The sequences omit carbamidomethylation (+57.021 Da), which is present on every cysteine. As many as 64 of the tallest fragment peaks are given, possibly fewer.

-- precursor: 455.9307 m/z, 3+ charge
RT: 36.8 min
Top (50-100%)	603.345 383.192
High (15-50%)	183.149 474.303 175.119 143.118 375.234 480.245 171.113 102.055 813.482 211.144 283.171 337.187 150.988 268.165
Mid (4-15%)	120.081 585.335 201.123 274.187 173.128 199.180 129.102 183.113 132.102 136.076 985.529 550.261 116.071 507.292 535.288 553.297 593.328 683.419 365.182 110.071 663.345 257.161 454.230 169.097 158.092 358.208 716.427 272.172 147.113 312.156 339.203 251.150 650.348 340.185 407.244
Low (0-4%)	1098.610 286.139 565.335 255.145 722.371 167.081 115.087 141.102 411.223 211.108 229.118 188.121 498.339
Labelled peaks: {"y1 +R": 175.12, "y2 +V": 274.19, "y3 +T": 375.23, "y3++": 188.12, "y4 +V": 474.30, "y5 +E": 603.35, "y6 +I": 716.43, "y7 +P": 813.48, "y7++": 407.24, "y9 +GD": 985.53, "y10 +L": 1098.61, "b2 +VA": 171.11, "b3 +P": 268.17, "b6 +LGD": 553.30, "b7 +P": 650.35, "y1-NH3": 158.09, "y2-NH3": 257.16, "y3-NH3": 358.21, "y5-H2O": 585.34, "b6-H2O": 535.29, "a2": 143.12, "int AP-CO": 141.10, "int AP": 169.10, "int VT-CO": 173.13, "int VT-H2O": 183.11, "int PL-CO": 183.15, "int VT": 201.12, "int EV-H2O": 211.11, "int PL": 211.14, "int EV": 229.12, "int LGD": 286.14, "int APLG": 339.20, "int PIE": 340.19, "int PLGD": 383.19, "int PLGDP": 480.25, "int PLGDPI": 593.33, "E immonium": 102.06}
Proposed peptide: VAPLGDPIEVTVR - 99%
Elemental formula: C61H104N16O19
Precursor mass error: +2.9 ppm
Intensity explained: 76%
Cleavages seen: 10 of 12
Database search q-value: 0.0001

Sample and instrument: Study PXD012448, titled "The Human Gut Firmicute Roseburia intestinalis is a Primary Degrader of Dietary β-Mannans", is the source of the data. Organism: Roseburia intestinalis L1-82. Conditions of this sample: strain: L1-82; genome: PRJNA30005; medium: YCFA with 0.5% glucose; time: mid-exponential phase. Proteins were cut into peptides with trypsin. Which instrument and fragmentation? Q Exactive and HCD.